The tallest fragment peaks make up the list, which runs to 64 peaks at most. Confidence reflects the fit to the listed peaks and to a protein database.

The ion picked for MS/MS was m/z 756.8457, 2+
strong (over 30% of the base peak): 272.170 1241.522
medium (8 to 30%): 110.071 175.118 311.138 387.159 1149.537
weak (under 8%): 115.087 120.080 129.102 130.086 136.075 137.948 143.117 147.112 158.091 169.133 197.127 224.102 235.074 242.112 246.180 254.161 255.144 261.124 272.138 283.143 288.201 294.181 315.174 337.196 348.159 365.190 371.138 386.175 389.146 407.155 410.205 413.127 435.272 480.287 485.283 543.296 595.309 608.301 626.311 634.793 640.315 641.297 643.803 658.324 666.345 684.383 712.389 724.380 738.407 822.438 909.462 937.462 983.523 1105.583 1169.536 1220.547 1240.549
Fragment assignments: -
Call: no confident match
Measured neutral mass: 1511.677 Da

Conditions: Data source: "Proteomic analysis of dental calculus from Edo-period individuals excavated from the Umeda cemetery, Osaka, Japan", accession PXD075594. The analysed material came from Homo sapiens. Sample details: material: dental calculus (archaeological). The enzyme used for digestion was trypsin. Acquired on Q Exactive Plus with HCD.